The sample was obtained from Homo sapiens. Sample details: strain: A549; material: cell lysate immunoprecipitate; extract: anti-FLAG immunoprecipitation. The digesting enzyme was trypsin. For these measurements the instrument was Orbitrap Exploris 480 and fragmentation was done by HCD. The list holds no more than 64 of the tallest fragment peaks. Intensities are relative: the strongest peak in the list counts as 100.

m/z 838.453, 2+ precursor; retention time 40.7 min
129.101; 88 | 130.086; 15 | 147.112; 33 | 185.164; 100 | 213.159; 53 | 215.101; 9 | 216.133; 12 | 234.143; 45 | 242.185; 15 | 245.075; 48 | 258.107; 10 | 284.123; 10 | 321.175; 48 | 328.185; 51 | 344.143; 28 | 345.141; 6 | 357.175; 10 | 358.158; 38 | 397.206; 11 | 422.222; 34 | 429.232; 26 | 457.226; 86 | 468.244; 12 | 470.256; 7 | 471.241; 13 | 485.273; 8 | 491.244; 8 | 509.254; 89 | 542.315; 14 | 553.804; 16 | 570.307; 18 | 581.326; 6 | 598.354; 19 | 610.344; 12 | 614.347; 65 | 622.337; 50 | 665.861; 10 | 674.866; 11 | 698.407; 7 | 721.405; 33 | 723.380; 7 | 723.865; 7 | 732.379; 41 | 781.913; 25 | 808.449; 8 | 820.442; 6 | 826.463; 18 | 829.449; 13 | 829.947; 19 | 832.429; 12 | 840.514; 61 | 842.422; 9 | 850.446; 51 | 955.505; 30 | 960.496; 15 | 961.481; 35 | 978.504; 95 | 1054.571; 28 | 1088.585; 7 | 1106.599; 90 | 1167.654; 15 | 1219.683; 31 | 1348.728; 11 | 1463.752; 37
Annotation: y1 +K = 147.112 | y2 +S = 234.143 | y3 +S = 321.175 | y4 +T = 422.222 | y5 +S = 509.254 | y6 +I = 622.337 | y7 +V = 721.405 | y8 +E = 850.446 | y9 +Q = 978.504 | y10 +K = 1106.599 | y10++ = 553.804 | y11 +L = 1219.683 | y11++ = 610.344 | y12 +E = 1348.728 | y12++ = 674.866 | y13 +D = 1463.752 | y13++ = 732.379 | y14++ +V = 781.913 | b2 +IV = 213.159 | b3 +D = 328.185 | b4 +E = 457.226 | b5 +L = 570.307 | b6 +K = 698.407 | b7 +Q = 826.463 | b8 +E = 955.505 | b9 +V = 1054.571 | b10 +I = 1167.654 | y1-H2O = 129.101 | y1-NH3 = 130.086 | y2-H2O = 216.133 | y5-H2O = 491.244 | y8-H2O = 832.429 | y9-H2O = 960.496 | y9-NH3 = 961.481 | y10-H2O = 1088.585 | y12-H2O++ = 665.861 | y13-H2O++ = 723.380 | y13-NH3++ = 723.865 | b7-H2O = 808.449 | a2 = 185.164 | a4 = 429.232 | a5 = 542.315 | p-H2O++ = 829.449 | p-NH3++ = 829.947 | internal-VD = 215.101 | internal-LK = 242.185 | internal-DE = 245.075 | internal-QE = 258.107 | internal-VDE = 344.143 | internal-QEV = 357.175 | internal-DEL = 358.158 | internal-QEVI = 470.256 | internal-KQEV = 485.273
Candidates, best first:
1. IVDELKQEVISTSSK	firm
Formula: C72H126N18O27; Explained intensity: 88%; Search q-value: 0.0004; Species: Homo sapiens; Order not shown by the fragments: none